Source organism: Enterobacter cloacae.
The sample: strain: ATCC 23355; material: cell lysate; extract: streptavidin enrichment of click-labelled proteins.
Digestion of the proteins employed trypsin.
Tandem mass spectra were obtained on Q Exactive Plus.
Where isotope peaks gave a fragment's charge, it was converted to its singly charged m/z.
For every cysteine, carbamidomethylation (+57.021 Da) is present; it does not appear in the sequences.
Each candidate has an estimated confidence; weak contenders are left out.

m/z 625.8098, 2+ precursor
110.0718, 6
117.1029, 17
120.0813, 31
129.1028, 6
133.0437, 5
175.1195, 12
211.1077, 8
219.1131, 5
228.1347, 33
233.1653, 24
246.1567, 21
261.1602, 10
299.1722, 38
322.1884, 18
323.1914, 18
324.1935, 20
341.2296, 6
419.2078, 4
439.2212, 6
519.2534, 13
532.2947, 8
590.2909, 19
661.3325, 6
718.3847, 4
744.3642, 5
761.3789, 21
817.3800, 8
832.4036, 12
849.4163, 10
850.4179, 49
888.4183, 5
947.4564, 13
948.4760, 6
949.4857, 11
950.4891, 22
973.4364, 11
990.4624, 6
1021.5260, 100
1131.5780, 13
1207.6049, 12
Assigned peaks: y1 +R 175.12; y2 +A 246.16; y5 +GTD 519.25; y6 +A 590.29; y9 +NDK(+43.01) 990.46; b2 +FL 261.16; b5 +NDK(+43.01) 661.33; y7-NH3 744.36; y9-NH3 973.44; a2 233.17; immonium F 120.08
Suggested sequence: FLNDK(+43.01)AGTDAR
Assignment confidence: 90%
Modifications: carbamylation on K5
Monoisotopic mass: 1249.6051 Da
Precursor mass error: -0.1 ppm
Matched intensity: 25%
Protein: Exoribonuclease 2 (rnb, A0A7H8UG99)
Neutral mass: 1249.605 Da